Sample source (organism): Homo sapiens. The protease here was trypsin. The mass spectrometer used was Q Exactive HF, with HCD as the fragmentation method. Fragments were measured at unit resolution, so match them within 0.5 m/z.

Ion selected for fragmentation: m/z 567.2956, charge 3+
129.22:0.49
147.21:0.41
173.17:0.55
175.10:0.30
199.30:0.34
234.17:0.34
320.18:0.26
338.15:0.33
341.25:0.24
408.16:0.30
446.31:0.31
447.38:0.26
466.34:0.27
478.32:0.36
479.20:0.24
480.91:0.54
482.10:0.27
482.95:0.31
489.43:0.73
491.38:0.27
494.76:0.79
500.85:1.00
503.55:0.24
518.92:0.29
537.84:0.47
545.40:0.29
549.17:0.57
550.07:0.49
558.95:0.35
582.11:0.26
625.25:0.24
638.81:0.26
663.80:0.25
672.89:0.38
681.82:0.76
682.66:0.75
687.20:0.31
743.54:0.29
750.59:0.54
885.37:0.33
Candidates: {"SLHSYARPPPVSSSSK": "confident"}
Modified residues: none
Calculated monoisotopic mass: 1698.8689 Da
Precursor mass error: -2.3 ppm
Explained intensity: 34%
Bond coverage: 7 of 15
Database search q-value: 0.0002
Matched peaks: [(147.21, "y1"), (173.17, "a2"), (234.17, "y2"), (320.18, "b3-H2O"), (338.15, "b3"), (408.16, "y4"), (500.85, "y14^3+"), (518.92, "b15^3+"), (638.81, "y12^2+"), (681.82, "y13^2+"), (750.59, "y14^2+"), (885.37, "y9")]